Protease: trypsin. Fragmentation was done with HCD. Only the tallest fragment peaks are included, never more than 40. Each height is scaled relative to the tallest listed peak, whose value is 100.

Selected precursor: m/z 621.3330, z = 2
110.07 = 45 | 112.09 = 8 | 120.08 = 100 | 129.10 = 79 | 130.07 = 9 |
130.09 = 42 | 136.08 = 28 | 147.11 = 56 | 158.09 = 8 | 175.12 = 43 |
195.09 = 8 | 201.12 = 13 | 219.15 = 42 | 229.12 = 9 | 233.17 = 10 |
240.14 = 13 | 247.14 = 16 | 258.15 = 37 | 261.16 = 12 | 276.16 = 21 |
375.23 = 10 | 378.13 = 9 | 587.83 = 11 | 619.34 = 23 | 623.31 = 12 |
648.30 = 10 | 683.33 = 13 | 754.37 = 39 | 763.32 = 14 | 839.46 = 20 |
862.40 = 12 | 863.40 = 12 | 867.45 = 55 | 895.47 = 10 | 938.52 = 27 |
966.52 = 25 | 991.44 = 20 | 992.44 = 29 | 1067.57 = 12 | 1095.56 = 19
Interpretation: RPENWALVEK, 99%
Elemental formula: C56H88N16O16
Bonds covered: 5 of 9
From protein: Adenosine kinase (LOC123127722, A0A3B6NQW1)
Protein positions: 151-160
Order not shown by the fragments: R1-W5
Ion assignments: 112.09 [imm R-NH3]; 129.10 [y1-H2O]; 130.09 [y1-NH3]; 147.11 [y1]; 258.15 [y2-H2O]; 276.16 [y2]; 375.23 [y3]; 683.33 [b5]; 754.37 [b6]; 839.46 [a7]; 867.45 [b7]; 938.52 [a8]; 966.52 [b8]; 1067.57 [a9]; 1095.56 [b9]